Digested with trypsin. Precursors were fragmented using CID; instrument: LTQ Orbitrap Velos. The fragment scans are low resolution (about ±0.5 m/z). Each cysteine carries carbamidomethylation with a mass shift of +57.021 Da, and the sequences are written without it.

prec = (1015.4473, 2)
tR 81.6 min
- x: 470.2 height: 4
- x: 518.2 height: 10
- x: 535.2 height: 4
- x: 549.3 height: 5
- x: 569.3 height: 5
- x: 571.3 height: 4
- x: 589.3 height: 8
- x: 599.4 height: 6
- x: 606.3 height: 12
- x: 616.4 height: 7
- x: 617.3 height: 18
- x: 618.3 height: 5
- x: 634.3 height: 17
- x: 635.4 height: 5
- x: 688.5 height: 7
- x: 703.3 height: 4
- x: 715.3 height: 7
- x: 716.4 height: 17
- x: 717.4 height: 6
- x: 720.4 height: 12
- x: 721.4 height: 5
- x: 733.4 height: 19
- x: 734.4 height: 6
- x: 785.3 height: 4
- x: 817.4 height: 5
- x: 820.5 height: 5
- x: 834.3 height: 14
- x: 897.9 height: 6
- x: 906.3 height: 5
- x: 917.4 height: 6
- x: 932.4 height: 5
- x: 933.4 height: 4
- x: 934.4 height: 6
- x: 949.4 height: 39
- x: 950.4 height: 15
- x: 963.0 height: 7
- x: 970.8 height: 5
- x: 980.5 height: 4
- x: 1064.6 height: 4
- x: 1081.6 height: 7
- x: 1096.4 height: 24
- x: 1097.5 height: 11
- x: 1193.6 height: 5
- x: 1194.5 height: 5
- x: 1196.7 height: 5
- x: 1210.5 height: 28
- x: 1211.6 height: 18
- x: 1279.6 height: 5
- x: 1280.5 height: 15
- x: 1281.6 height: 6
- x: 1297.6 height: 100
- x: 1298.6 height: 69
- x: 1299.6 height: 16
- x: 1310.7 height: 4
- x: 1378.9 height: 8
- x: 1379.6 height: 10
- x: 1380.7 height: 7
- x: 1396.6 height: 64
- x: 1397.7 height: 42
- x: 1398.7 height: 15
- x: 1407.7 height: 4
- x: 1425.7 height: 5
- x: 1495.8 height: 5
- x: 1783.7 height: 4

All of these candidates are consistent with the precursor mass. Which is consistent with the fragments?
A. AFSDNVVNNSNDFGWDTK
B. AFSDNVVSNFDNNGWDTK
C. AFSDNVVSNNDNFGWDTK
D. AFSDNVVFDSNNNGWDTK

Answer: B

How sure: high, 99%
Explained peaks:
m/z 549.3: y4
m/z 606.3: y5 +G
m/z 720.4: y6 +N
m/z 834.3: y7 +N
m/z 949.4: y8 +D
m/z 1096.4: y9 +F
m/z 1210.5: y10 +N
m/z 1297.6: y11 +S
m/z 1396.6: y12 +V
m/z 1495.8: y13 +V
m/z 535.2: b5
m/z 634.3: b6 +V
m/z 733.4: b7 +V
m/z 820.5: b8 +S
m/z 934.4: b9 +N
m/z 1081.6: b10 +F
m/z 1310.7: b12 +DN
m/z 589.3: y5-NH3
m/z 703.3: y6-NH3
m/z 817.4: y7-NH3
m/z 932.4: y8-NH3
m/z 1193.6: y10-NH3
m/z 1279.6: y11-H2O
m/z 1280.5: y11-NH3
m/z 1379.6: y12-NH3
m/z 518.2: b5-NH3
m/z 616.4: b6-H2O
m/z 617.3: b6-NH3
m/z 715.3: b7-H2O
m/z 716.4: b7-NH3
m/z 917.4: b9-NH3
m/z 1064.6: b10-NH3
m/z 1407.7: b13-NH3
m/z 618.3: b6-NH3 isotope
m/z 635.4: b6 isotope
m/z 717.4: b7-NH3 isotope
m/z 721.4: y6 isotope
m/z 734.4: b7 isotope
m/z 950.4: y8 isotope
m/z 1097.5: y9 isotope
m/z 1194.5: y10-NH3 isotope
m/z 1211.6: y10 isotope
m/z 1281.6: y11-NH3 isotope
m/z 1298.6: y11 isotope
m/z 1380.7: y12-NH3 isotope
m/z 1397.7: y12 isotope